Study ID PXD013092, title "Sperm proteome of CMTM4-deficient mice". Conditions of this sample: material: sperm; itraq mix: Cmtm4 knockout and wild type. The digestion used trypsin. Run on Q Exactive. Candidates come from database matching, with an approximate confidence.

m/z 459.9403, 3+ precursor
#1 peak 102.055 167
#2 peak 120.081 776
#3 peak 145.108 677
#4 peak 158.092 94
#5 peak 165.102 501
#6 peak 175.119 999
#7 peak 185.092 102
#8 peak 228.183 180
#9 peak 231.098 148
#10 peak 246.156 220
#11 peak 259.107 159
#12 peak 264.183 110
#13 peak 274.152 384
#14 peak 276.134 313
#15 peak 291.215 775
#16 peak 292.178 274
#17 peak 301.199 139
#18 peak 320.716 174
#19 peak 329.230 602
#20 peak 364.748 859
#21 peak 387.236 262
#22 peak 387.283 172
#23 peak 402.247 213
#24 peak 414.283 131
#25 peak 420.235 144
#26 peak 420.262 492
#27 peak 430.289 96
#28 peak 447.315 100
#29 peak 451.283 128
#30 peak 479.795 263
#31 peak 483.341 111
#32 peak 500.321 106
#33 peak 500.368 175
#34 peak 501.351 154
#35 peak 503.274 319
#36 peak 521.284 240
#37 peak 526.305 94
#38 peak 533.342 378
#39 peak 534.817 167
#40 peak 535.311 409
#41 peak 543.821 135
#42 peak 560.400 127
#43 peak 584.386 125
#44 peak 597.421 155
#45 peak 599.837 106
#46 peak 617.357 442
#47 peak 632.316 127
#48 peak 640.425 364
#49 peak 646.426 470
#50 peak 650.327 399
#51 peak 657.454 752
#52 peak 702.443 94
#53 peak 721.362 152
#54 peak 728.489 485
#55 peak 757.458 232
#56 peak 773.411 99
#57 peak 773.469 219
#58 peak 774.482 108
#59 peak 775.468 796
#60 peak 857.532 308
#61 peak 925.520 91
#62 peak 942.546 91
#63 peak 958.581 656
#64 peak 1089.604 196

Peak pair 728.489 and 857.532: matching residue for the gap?
Gap: 129.043 | Match: glutamate (E) | Residue mass: 129.043

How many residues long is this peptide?
The peptide has 9 residues.

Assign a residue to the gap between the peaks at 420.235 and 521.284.
The gap equals 101.049 and corresponds to threonine (T), which has a residue mass of 101.048.

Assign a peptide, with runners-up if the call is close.
(itraq4)-FQTEAPLK(itraq4)R - 99%

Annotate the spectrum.
175.119  y1
364.748  y5++
120.081  imm F
657.454  y4
145.108  whole tag
958.581  y7
329.230  y4++
420.262  y6-H2O++
728.489  y5
535.311  y8-NH3++
650.327  b4
640.425  y4-NH3
503.274  b3-H2O
857.532  y6
292.178  b1
479.795  y7++
521.284  b3
320.716  y4-NH3++
102.055  imm E
534.817  y8-H2O++
721.362  b5
231.098  internal TE
420.235  b2
543.821  y8++
632.316  b4-H2O
560.400  y3
483.341  internal PLK(itraq4)
264.183  a1
447.315  y2
430.289  y2-NH3
158.092  y1-NH3

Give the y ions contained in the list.
y1, y2, y3, y4, y5, y6, y7 and y8.

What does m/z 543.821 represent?
What appears at m/z 543.821 is y8++, namely the last 8 residues (QTEAPLKR), charge 2+.

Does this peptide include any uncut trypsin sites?
Total missed: 1 (after K8).